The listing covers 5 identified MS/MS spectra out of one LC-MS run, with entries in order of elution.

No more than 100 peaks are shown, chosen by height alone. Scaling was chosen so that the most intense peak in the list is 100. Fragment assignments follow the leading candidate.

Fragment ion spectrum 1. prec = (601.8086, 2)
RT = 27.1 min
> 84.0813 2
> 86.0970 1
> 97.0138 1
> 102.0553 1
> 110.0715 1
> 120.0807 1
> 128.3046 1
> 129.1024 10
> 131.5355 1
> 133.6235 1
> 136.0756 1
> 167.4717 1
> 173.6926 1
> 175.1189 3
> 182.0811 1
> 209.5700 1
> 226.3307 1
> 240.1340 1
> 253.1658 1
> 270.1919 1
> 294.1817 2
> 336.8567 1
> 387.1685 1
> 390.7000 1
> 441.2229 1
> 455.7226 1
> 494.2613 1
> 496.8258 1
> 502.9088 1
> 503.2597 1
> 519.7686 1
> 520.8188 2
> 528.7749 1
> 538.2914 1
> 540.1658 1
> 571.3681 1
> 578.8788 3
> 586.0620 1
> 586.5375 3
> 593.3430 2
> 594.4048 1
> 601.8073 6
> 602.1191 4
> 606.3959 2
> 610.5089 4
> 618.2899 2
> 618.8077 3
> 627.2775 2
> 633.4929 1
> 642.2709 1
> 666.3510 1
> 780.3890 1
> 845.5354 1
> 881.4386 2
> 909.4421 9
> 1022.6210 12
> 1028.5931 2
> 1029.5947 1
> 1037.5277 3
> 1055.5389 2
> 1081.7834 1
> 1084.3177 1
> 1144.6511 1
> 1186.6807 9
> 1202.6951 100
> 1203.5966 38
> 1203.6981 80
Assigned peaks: {"294.1817": "y2 +KF", "270.1919": "b2 +IR", "538.2914": "b4 +HM", "666.3510": "b5 +Q", "780.3890": "b6 +N", "390.7000": "b6 2+", "909.4421": "b7 +E", "1037.5277": "b8 +K", "253.1658": "b2-NH3", "881.4386": "a7", "601.8073": "p 2+", "84.0813": "imm. K-NH3", "86.0970": "imm. L/I", "102.0553": "imm. E", "110.0715": "imm. H", "120.0807": "imm. F"}
Sequence: IRHMQNEKF - 90%
Mods: none | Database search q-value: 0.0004 | Order not shown by the fragments: I1-R2, H3-M4

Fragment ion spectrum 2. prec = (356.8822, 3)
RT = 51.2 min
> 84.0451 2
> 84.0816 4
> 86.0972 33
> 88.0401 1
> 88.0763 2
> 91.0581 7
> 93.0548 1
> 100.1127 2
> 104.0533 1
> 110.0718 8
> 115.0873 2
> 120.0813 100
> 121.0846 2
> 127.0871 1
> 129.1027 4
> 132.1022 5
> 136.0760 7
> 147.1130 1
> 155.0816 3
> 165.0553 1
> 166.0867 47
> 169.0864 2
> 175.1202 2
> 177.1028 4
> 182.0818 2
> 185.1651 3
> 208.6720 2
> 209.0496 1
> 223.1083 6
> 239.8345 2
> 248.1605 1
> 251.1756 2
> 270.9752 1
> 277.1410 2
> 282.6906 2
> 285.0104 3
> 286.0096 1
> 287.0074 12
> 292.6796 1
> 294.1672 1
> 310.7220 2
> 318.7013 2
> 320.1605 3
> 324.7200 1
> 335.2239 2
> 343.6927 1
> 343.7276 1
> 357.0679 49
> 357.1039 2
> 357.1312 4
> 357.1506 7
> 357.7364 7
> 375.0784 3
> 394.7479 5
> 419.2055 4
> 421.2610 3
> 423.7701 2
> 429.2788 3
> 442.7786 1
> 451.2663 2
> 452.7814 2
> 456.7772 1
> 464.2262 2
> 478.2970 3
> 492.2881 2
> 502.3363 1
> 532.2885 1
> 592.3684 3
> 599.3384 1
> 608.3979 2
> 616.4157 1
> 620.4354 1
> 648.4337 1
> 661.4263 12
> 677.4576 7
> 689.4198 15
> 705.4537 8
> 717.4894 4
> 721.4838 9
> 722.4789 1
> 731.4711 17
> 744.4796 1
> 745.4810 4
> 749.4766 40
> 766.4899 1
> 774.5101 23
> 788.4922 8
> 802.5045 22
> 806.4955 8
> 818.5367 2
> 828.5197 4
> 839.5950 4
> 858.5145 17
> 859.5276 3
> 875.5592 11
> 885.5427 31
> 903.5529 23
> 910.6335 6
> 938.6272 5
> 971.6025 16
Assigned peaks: {"166.0867": "y1 +F", "223.1083": "y2 +G", "320.1605": "y3 +P", "294.1672": "b2 +HR", "648.4337": "b5 +KLL", "324.7200": "b5 2+", "749.4766": "b6 +T", "423.7701": "b7 2+ +P", "903.5529": "b8 +G", "277.1410": "b2-NH3", "731.4711": "b6-H2O", "828.5197": "b7-H2O", "885.5427": "b8-H2O", "620.4354": "a5", "721.4838": "a6", "875.5592": "a8", "127.0871": "int PG-CO", "155.0816": "int PG", "84.0816": "imm. K-NH3", "86.0972": "imm. L/I", "110.0718": "imm. H", "120.0813": "imm. F", "121.0846": "imm. F isotope"}
Sequence: HRKLLTPGF - 99%
Mods: none | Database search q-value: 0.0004 | Order not shown by the fragments: H1-R2, K3-L5

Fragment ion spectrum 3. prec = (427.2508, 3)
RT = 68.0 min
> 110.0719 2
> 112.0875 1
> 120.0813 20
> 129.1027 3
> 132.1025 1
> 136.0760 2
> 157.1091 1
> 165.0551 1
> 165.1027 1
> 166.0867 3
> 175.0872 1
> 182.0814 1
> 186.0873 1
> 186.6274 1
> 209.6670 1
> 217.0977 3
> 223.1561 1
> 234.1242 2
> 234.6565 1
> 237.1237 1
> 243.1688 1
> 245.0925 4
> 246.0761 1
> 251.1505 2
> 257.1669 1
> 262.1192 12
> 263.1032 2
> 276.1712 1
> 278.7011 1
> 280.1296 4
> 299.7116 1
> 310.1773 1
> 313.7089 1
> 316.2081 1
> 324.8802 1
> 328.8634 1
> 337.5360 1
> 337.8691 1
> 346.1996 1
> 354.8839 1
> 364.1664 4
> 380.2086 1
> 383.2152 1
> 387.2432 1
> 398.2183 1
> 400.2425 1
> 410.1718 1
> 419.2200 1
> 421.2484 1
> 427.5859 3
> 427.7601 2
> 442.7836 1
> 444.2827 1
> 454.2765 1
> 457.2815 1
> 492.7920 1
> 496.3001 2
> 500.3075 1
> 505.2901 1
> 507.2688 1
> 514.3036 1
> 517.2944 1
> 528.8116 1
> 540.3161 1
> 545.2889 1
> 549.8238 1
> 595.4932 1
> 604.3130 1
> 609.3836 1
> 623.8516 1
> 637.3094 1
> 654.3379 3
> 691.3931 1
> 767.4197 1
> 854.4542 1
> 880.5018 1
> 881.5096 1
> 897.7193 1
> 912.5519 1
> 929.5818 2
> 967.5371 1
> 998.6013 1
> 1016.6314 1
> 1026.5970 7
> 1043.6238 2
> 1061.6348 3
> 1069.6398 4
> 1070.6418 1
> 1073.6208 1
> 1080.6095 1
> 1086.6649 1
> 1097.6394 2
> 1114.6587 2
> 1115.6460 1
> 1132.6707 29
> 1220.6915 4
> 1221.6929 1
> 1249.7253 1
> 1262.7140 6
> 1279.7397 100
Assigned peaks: {"166.0867": "y1 +F", "237.1237": "y2 +A", "507.2688": "y4 +RN", "654.3379": "y5 +F", "767.4197": "y6 +L", "880.5018": "y7 +L", "967.5371": "y8 +S", "157.1091": "b2 2+ +RR", "400.2425": "b3 +S", "257.1669": "b4 2+ +L", "313.7089": "b5 2+ +L", "387.2432": "b6 2+ +F", "929.5818": "b7 +R", "1043.6238": "b8 +N", "1114.6587": "b9 +A", "637.3094": "y5-NH3", "383.2152": "b3-NH3", "496.3001": "b4-NH3", "609.3836": "b5-NH3", "912.5519": "b7-NH3", "1026.5970": "b8-NH3", "1097.6394": "b9-NH3", "1086.6649": "a9", "421.2484": "p-H2O 3+", "1279.7397": "p", "112.0875": "imm. R-NH3", "120.0813": "imm. F", "881.5096": "y7 isotope"}
Sequence: RRSLLFRNAF - 99%
Mods: none | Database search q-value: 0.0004 | Order not shown by the fragments: none

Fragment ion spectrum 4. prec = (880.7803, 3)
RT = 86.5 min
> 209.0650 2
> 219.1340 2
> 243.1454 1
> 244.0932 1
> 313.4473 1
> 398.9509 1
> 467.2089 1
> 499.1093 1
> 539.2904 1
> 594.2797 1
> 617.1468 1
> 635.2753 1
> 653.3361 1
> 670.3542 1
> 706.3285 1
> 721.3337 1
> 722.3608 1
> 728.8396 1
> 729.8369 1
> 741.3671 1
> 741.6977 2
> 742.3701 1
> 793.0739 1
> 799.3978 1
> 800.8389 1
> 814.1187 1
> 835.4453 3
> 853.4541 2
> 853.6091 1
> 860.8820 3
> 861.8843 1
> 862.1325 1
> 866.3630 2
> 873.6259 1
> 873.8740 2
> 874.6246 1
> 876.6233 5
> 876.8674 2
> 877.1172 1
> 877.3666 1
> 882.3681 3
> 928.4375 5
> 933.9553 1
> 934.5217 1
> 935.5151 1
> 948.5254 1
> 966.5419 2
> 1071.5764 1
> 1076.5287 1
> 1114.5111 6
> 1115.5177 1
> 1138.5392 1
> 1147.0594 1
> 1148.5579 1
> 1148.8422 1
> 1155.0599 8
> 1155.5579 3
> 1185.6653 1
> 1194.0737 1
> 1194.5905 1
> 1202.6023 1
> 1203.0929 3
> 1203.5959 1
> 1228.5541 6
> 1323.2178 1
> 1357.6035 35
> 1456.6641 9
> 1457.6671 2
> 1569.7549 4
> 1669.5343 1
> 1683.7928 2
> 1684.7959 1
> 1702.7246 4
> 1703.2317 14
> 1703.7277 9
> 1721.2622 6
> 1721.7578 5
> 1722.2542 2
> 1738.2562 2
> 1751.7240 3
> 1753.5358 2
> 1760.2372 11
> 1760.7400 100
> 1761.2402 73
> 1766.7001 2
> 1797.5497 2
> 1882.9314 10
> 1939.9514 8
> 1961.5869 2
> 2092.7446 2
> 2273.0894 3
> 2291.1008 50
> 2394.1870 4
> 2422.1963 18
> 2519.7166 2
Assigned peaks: {"219.1340": "y2 +IS", "1071.5764": "y11", "670.3542": "b6", "799.3978": "b7 +E", "928.4375": "b8 +E", "1114.5111": "b9 +W", "1228.5541": "b10 +N", "1357.6035": "b11 +E", "1456.6641": "b12 +V", "728.8396": "b12 2+", "1569.7549": "b13 +L", "1683.7928": "b14 +N", "1882.9314": "b16 +KA", "1939.9514": "b17 +G", "1155.0599": "b21 2+", "2422.1963": "b22 +I", "2291.1008": "b21-H2O", "1202.6023": "b22-H2O 2+", "1203.0929": "b22-NH3 2+", "243.1454": "int NK", "244.0932": "int NE", "1115.5177": "b9 isotope", "1155.5579": "b21 2+ isotope", "1203.5959": "b22-NH3 2+ isotope", "1457.6671": "b12 isotope", "1684.7959": "b14 isotope"}
Sequence: IIRGDDEEWNEVLNKAGPNASIIS - 90%
Mods: none | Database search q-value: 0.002 | Order not shown by the fragments: I1-D6, K15-A16, P18-S21, I23-S24

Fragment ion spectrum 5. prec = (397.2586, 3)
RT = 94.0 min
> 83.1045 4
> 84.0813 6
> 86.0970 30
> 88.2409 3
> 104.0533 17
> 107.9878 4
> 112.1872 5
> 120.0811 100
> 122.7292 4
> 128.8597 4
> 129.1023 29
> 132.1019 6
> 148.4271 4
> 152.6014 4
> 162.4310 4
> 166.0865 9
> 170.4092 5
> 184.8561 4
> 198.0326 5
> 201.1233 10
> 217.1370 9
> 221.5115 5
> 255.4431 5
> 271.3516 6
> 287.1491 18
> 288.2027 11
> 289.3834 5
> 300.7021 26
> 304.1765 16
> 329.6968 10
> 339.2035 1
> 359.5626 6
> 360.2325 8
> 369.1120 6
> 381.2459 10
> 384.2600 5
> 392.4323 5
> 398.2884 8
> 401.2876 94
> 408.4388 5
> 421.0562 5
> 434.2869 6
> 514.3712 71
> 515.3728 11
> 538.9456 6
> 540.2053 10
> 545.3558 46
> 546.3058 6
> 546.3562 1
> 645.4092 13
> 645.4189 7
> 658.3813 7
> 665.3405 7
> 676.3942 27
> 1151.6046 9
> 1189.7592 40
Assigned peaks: {"132.1019": "y1 +L", "288.2027": "y2 +R", "401.2876": "y3 +L", "514.3712": "y4 +I", "645.4092": "y5 +M", "304.1765": "b2 +FR", "545.3558": "b4 +LK", "676.3942": "b5 +M", "384.2600": "y3-NH3", "287.1491": "b2-NH3", "658.3813": "b5-H2O", "329.6968": "b5-H2O 2+", "1189.7592": "p", "398.2884": "int RLK", "84.0813": "imm. K-NH3", "86.0970": "imm. L/I", "104.0533": "imm. M", "120.0811": "imm. F", "515.3728": "y4 isotope", "546.3562": "b4 isotope"}
Sequence: FRLKMILRL - 99%
Mods: none | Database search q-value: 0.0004 | Order not shown by the fragments: F1-R2, L3-K4

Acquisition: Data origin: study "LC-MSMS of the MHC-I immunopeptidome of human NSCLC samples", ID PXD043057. Sample from Homo sapiens. Recorded for this sample: material: lung tumor tissue; clinical group: non-small cell lung carcinoma; extract: MHC class I immunoprecipitation (W6/32), eluted peptides. Which protease was used? None; the peptides were measured undigested. Spectrometer: orbitrap.